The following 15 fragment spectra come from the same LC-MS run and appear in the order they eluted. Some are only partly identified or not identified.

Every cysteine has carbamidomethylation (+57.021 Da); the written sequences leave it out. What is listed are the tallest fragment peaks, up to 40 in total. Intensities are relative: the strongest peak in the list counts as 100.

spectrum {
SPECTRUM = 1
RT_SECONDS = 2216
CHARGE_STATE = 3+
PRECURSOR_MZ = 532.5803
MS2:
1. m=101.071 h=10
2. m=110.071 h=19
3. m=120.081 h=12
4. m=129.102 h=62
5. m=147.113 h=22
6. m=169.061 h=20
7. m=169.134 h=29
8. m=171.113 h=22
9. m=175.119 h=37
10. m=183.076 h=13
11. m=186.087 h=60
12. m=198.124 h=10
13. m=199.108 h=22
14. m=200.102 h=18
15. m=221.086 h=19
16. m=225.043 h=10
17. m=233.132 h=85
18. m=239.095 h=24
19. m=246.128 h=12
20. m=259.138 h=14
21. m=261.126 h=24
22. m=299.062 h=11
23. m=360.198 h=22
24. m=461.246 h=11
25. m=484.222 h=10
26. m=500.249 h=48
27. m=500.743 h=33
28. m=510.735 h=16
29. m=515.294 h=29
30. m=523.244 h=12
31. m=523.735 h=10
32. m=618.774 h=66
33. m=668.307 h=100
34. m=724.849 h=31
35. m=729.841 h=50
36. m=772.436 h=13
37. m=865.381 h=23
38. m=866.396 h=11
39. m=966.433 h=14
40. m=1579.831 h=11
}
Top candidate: M(+15.99)LVTDRDCQTGGAR - 0.99
Mods: oxidation on M1
Share of listed intensity explained: 43%
Bond coverage: 7 of 13
Annotated peaks: y1 175.119, y9^2 510.735, y12^2 668.307, y13^2 724.849, b2 261.126, b3 360.198, b4 461.246, b10^2 618.774, a2 233.132, int GGA 186.087, imm. Q 101.071

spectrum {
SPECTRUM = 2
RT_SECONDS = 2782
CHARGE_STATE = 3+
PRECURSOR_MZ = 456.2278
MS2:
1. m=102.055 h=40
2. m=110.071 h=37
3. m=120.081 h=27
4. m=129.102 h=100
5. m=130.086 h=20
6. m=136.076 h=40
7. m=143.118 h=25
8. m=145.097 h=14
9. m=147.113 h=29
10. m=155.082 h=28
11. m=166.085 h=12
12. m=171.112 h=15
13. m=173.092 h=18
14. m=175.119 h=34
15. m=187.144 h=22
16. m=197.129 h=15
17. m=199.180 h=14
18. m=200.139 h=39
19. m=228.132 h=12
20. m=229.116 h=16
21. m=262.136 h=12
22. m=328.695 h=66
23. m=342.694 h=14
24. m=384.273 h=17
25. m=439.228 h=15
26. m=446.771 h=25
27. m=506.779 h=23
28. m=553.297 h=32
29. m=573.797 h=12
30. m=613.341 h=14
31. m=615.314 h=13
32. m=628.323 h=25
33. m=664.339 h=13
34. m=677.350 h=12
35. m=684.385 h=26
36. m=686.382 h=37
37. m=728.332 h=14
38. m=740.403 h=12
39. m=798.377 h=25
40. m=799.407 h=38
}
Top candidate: M(+15.99)YKFEVYKDK - 0.90
Mods: oxidation on M1
Share of listed intensity explained: 30%
Bond coverage: 3 of 9
Annotated peaks: y1 147.113, y2 262.136, y4 553.297, y1-H2O 129.102, y1-NH3 130.086, imm. E 102.055, imm. F 120.081, imm. Y 136.076

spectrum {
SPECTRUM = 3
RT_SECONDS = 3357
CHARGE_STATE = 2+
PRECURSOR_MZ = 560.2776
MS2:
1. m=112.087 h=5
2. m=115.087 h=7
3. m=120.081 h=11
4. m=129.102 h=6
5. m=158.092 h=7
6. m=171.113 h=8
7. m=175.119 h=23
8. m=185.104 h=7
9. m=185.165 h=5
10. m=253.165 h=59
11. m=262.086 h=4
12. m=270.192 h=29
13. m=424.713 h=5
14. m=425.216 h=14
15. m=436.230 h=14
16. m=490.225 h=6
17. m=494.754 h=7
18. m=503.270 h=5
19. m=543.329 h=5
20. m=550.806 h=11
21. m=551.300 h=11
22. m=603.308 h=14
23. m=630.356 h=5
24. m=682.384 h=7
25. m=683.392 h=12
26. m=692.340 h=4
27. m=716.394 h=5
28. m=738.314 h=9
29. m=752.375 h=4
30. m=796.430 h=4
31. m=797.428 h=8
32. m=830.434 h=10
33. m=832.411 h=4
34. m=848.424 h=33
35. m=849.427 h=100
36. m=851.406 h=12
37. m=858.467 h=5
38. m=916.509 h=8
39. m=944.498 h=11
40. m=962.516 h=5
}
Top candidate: AAM(+15.99)NLIDAER - 0.90
Mods: oxidation on M3
Share of listed intensity explained: 15%
Bond coverage: 5 of 9
Annotated peaks: y1 175.119, y4 490.225, y5 603.308, y6 716.394, y7 830.434, y1-NH3 158.092, a2 115.087, imm. R-NH3 112.087

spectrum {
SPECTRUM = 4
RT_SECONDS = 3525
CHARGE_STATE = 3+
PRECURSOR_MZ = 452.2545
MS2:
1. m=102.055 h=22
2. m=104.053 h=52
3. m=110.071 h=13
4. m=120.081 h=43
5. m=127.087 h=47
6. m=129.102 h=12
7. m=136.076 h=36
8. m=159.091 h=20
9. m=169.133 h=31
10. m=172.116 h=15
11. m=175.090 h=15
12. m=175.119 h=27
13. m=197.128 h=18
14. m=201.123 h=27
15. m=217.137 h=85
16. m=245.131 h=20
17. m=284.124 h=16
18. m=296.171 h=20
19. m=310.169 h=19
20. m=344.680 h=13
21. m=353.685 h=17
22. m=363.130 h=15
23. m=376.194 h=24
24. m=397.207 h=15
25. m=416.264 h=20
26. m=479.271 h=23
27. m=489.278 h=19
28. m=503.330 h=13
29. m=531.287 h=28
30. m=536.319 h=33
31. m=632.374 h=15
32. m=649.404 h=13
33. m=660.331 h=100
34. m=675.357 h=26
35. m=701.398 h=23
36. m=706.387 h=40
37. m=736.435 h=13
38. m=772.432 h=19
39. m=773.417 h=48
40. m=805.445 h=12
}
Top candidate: IRPDHSLFLTR - 0.90
Mods: none
Share of listed intensity explained: 24%
Bond coverage: 4 of 10
Annotated peaks: y1 175.119, y4 536.319, y5 649.404, y6 736.435, b5^2 310.169, b6^2 353.685, y5-NH3 632.374, b2-NH3^2 127.087, b6-H2O^2 344.680, imm. H 110.071, imm. F 120.081
Further peaks fit a co-eluting peptide: MLEDAGLR [z=2] - b2 245.131, y4 416.264, y5 531.287, y6 660.331, y7 773.417

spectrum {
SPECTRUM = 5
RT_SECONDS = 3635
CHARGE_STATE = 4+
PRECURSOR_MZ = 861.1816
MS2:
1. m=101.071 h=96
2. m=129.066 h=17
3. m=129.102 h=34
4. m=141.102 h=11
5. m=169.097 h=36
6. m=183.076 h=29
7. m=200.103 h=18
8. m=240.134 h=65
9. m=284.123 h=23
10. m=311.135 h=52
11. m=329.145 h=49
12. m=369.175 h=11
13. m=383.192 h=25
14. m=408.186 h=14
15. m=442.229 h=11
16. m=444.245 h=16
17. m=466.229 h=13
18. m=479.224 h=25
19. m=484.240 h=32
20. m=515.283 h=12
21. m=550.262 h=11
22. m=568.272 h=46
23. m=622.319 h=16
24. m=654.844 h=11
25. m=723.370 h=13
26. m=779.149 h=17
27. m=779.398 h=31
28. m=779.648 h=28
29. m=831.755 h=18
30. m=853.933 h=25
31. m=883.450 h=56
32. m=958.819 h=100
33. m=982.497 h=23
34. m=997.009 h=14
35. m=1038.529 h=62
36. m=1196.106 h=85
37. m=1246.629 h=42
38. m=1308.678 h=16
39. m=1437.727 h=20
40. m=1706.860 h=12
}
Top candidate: EAQPAAPDAVTPTAESAKPEATPEAKPAAEAPAEK - 0.90
Mods: none
Share of listed intensity explained: 94%
Bond coverage: 11 of 34
Annotated peaks: y4 444.245, y5 515.283, y9 883.450, y9^2 442.229, y13 1308.678, y13^2 654.844, y17 1706.860, y17^2 853.933, y20^2 997.009, y24^2 1196.106, y25^2 1246.629, y29^2 1437.727, y29^3 958.819, y30^3 982.497, y32^3 1038.529, y32^4 779.149, b3 329.145, b6 568.272, y1-H2O 129.102, b2-H2O 183.076, b3-H2O 311.135, b4-H2O 408.186, b5-H2O 479.224, b6-H2O 550.262, int PA-CO 141.102, int PA 169.097, int AQ 200.103, int PAA 240.134, int APD 284.123, int PAAE 369.175, int PDAV 383.192, int PDAVT 484.240, imm. Q 101.071, y32^4 iso1 779.398, y32^4 iso2 779.648

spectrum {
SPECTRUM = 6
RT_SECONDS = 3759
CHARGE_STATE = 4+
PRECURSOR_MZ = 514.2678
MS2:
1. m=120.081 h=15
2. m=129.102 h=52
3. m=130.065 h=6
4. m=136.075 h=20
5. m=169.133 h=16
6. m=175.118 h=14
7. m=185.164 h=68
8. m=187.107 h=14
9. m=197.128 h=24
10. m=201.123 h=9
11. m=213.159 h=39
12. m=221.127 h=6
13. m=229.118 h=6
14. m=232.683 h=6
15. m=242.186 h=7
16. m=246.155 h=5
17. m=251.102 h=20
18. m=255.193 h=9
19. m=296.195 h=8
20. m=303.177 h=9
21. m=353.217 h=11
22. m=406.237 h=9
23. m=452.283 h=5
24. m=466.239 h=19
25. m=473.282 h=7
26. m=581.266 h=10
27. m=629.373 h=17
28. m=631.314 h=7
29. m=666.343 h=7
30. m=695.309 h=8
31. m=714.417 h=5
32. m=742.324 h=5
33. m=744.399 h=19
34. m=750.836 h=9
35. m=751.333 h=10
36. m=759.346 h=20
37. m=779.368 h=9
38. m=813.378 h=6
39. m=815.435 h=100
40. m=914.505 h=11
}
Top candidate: IKPVVPGRPDWNNDYQR - 0.90
Mods: none
Share of listed intensity explained: 19%
Bond coverage: 7 of 16
Annotated peaks: y1 175.118, y2 303.177, y3 466.239, y4 581.266, y5 695.309, y12^2 759.346, b2 242.186, y12-NH3^2 750.836, imm. Y 136.075, y12-NH3^2 iso1 751.333
Further peaks fit a co-eluting peptide: IVADGVNALR [z=2] - b2 213.159, y4 473.282, y6 629.373, y7 744.399, y8 815.435, y9 914.505

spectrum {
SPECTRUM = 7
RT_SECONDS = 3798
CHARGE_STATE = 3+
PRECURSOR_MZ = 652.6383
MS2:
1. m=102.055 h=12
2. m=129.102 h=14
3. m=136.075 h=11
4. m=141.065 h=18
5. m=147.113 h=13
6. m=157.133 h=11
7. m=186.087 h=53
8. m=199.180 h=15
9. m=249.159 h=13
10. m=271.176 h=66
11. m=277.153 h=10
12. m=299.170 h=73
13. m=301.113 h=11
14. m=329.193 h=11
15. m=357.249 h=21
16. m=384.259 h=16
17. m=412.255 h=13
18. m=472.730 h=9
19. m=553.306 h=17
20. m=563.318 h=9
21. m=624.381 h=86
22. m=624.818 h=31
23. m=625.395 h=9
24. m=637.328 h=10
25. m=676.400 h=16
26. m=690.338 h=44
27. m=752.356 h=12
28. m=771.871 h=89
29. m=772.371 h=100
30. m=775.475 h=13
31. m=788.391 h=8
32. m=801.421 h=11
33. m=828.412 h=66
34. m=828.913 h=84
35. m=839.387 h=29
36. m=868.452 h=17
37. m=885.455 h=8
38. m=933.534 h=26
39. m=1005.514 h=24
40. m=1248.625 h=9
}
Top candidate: LGKVEGTESSESDDFSLR - 0.60
Annotated peaks: y5 637.328, y6 752.356, y7 839.387, y2-NH3 271.176, imm. E 102.055
Further peaks fit a co-eluting peptide: GGAIIYMGSVHSHEASPLK [z=3] - y1 147.113, b3 186.087, b4 299.170, y3 357.249, b5 412.255, y8 868.452, y9 1005.514, y12 1248.625

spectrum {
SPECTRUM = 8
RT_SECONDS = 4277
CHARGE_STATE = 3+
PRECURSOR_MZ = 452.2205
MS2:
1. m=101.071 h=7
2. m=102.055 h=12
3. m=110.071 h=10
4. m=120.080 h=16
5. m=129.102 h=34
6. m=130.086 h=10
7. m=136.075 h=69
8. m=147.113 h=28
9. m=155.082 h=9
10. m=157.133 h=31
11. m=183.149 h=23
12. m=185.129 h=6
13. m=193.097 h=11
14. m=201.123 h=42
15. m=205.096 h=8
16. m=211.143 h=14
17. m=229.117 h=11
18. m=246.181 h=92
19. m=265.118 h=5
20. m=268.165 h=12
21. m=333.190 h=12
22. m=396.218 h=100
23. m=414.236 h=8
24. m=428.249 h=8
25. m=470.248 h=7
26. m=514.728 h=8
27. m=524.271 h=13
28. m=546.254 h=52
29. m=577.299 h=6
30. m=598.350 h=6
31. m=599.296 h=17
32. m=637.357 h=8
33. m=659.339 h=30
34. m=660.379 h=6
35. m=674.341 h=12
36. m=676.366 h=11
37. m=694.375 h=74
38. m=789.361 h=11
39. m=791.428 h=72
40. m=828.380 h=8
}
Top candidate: DINALCDLGHAR - 0.55
Annotated peaks: y7 828.380, b2 229.117, b10-H2O^2 546.254, a2 201.123, imm. H 110.071
Further peaks fit a co-eluting peptide: LPGIYDVK [z=2] - y1 147.113, b2 211.143, y2 246.181, b3 268.165, y4 524.271, y5 637.357, b6 659.339, y6 694.375, y7 791.428

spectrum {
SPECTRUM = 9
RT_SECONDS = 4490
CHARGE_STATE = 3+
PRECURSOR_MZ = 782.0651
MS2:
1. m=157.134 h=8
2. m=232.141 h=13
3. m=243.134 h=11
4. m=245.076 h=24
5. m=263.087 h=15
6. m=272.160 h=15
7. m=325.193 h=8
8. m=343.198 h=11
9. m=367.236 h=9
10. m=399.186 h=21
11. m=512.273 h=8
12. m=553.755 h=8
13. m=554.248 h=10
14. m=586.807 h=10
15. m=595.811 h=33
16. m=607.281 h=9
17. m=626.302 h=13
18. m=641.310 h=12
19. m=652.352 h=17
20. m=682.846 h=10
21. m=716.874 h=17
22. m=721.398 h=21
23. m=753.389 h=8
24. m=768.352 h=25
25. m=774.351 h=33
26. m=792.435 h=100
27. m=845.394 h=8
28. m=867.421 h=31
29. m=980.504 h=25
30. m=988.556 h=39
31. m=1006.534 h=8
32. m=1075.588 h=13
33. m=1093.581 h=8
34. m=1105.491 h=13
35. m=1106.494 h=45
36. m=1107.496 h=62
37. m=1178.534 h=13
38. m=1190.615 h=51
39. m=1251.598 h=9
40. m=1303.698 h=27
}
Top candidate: (-17.03)-QKIERDPSNAEILVTENGGYK - 0.90
Mods: cyclisation to pyroglutamate on the N-terminus
Share of listed intensity explained: 18%
Bond coverage: 5 of 20
Annotated peaks: y7 768.352, y8 867.421, y9 980.504, y10 1093.581, b6 753.389, b11 1251.598, b11^2 626.302, b12^2 682.846, y10-H2O 1075.588, y16-NH3^2 845.394

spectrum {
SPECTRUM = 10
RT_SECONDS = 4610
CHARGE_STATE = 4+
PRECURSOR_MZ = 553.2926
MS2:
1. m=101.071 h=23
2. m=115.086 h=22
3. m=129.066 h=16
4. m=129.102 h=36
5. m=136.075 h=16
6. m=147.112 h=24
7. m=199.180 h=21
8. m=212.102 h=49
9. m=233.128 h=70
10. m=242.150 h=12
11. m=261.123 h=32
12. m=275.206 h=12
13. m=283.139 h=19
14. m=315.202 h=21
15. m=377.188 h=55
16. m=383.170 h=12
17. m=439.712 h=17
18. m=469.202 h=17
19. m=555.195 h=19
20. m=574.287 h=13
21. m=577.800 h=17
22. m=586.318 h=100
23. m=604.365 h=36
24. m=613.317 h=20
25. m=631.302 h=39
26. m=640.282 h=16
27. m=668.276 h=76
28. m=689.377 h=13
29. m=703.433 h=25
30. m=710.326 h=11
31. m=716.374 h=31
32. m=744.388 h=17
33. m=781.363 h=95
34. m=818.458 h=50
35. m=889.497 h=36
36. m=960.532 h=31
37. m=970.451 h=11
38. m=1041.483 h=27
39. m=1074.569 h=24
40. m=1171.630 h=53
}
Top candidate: LLGHDAAEHPLALQLGGSDPAK - 0.90
Mods: none
Share of listed intensity explained: 19%
Bond coverage: 7 of 21
Annotated peaks: y1 147.112, y3 315.202, y6 574.287, y7 631.302, y8 744.388, b11^2 577.800, b12^2 613.317, y1-H2O 129.102, a2 199.180, imm. Q 101.071
Further peaks fit a co-eluting peptide: AGECHLIPYPNAADVSELKK [z=4] - b2 129.066, y2 275.206, b5 555.195, y5 604.365, b6 668.276, y6 703.433, b7 781.363, y7 818.458, y8 889.497, y9 960.532, b9 1041.483, y10 1074.569, y11 1171.630

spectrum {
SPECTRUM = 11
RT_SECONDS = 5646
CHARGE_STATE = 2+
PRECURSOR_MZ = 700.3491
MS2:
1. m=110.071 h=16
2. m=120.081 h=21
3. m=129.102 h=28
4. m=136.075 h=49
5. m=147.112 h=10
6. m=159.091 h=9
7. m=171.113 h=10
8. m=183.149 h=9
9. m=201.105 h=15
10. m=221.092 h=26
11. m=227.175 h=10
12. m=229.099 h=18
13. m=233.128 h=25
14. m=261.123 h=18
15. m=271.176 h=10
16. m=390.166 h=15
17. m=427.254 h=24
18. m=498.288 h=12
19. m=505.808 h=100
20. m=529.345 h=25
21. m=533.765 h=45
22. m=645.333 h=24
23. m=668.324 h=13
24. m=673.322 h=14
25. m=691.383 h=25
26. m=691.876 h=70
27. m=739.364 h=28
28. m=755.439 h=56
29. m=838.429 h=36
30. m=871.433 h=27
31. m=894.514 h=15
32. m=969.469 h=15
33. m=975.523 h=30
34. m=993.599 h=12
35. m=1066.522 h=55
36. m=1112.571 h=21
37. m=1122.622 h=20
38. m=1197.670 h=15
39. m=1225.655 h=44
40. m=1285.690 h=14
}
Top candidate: YGLPMVAGDYSVK - 0.99
Mods: none
Share of listed intensity explained: 30%
Bond coverage: 7 of 12
Annotated peaks: y1 147.112, y6 668.324, y7 739.364, y8 838.429, y9 969.469, y10 1066.522, y10^2 533.765, b2 221.092, y1-H2O 129.102, imm. Y 136.075

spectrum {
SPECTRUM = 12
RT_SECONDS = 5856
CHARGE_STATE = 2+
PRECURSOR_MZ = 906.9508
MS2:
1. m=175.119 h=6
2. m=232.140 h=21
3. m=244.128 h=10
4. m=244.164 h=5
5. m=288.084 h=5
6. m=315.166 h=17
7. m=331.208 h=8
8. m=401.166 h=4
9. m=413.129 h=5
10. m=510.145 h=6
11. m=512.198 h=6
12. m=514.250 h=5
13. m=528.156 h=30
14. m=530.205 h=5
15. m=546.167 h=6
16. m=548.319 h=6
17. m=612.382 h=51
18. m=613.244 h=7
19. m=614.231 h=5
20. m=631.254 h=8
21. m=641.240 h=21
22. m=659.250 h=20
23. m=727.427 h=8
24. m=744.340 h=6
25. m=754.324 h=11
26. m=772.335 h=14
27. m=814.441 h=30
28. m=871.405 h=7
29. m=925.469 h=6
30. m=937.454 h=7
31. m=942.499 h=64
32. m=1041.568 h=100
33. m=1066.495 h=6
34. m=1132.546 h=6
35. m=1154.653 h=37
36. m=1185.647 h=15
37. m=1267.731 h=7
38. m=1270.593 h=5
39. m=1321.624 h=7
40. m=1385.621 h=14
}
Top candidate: EEGDDLIVQSDPALVGR - 0.99
Mods: none
Share of listed intensity explained: 77%
Bond coverage: 9 of 16
Protein match: 3-phosphoshikimate 1-carboxyvinyltransferase (aroA, Q1MKR2)
Protein positions: 346-362
Annotated peaks: y1 175.119, y2 232.140, y3 331.208, y6 612.382, y8 814.441, y9 942.499, y10 1041.568, y11 1154.653, y12 1267.731, b5 546.167, b6 659.250, b7 772.335, b8 871.405, y9-NH3 925.469, b4-H2O 413.129, b5-H2O 528.156, b6-H2O 641.240, b7-H2O 754.324, a6 631.254, a7 744.340, int GDD 288.084, int GDDL 401.166
Further peaks fit a co-eluting peptide: SGVAINGFEGGQM(+15.99)PIYR [z=2] - b3 244.128, b4 315.166, y4 548.319, y8 937.454, y9 1066.495, y11 1270.593

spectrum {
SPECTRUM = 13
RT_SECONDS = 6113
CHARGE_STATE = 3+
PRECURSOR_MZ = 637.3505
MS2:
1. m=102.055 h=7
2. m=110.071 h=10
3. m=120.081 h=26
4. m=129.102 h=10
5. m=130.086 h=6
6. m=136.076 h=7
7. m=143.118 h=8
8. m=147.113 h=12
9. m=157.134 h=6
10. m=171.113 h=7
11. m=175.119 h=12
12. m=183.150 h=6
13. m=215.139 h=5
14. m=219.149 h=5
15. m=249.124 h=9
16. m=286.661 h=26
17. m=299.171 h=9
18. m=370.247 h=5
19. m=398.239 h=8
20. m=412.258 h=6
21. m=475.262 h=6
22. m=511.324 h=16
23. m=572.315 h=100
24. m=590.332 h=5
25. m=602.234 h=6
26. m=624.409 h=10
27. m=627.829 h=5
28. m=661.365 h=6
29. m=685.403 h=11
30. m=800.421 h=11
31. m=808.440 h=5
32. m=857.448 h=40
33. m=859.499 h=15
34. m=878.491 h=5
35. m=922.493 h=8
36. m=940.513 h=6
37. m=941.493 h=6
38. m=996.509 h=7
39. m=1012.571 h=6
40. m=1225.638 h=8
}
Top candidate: VAAGVLIGGDSIGDIPATQR - 0.99
Mods: none
Share of listed intensity explained: 62%
Bond coverage: 12 of 19
Annotated peaks: y1 175.119, y4 475.262, y5 572.315, y5^2 286.661, y6 685.403, y7 800.421, y8 857.448, b2 171.113, b4 299.171, b5 398.239, b6 511.324, b7 624.409, b11 940.513, b14 1225.638, b11-H2O 922.493, a2 143.118, a5 370.247

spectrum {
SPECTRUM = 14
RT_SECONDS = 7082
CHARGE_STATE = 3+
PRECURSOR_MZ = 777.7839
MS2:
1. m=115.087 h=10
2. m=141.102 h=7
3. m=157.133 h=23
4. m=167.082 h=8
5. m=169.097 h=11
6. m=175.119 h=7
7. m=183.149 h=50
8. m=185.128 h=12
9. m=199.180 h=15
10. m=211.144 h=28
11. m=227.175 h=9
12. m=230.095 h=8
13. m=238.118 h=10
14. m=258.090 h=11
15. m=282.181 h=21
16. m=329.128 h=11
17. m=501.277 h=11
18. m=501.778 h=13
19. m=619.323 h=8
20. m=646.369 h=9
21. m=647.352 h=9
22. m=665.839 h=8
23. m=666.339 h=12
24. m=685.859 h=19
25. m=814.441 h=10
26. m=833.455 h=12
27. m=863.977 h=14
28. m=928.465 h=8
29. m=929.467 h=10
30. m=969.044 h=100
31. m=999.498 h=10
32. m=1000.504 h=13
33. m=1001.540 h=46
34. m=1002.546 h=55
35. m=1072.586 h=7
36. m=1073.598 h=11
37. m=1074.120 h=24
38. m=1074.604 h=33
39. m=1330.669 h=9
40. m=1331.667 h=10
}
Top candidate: ALPIPLVETRPIAEAISSAGGIR - 0.90
Mods: none
Share of listed intensity explained: 31%
Bond coverage: 7 of 22
Protein match: TIGR03862 family flavoprotein (RL4264, Q1MBD0)
Protein positions: 326-348
Annotated peaks: y1 175.119, y7 647.352, y16^2 814.441, y17^2 863.977, y19^2 969.044, y21^2 1074.120, b2 185.128, b3 282.181, a2 157.133
Further peaks fit a co-eluting peptide: LIEGSELADAPCAPATLEMLAR [z=3] - b2 227.175, y5 619.323, y7 833.455, b9 928.465, b10 999.498, y9 1001.540, y10 1072.586

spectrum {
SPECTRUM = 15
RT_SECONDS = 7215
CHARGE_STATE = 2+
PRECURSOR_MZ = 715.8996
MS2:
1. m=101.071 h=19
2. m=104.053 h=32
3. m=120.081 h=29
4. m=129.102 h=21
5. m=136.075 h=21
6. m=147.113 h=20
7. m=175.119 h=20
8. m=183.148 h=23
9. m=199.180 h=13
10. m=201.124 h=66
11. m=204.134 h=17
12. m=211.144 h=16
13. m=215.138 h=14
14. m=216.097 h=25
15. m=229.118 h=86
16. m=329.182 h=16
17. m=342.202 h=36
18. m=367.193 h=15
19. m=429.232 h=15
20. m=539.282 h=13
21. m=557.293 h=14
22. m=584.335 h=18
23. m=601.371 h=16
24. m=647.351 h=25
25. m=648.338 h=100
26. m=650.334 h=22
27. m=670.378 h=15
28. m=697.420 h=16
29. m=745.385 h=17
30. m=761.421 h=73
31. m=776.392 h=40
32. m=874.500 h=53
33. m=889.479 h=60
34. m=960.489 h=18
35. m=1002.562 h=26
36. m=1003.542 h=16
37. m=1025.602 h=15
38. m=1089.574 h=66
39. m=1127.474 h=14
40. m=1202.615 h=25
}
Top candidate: DLLSQILPM(+15.99)SVAK - 0.99
Mods: oxidation on M9
Share of listed intensity explained: 62%
Bond coverage: 7 of 12
Annotated peaks: y1 147.113, y6 648.338, y7 761.421, y8 874.500, y9 1002.562, b2 229.118, b3 342.202, b4 429.232, b5 557.293, b6 670.378, y1-H2O 129.102, y6-CH4SO 584.335, y7-CH4SO 697.420, y10-CH4SO 1025.602, b5-H2O 539.282, a2 201.124, int LP-CO 183.148, int LP 211.144, int SQ 216.097, int LSQ 329.182, imm. Q 101.071, imm. M 104.053

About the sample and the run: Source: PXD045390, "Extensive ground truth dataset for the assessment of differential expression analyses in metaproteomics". Proteins were proteolysed with trypsin. The mass spectrometer used was Orbitrap Exploris 480, with HCD as the fragmentation method.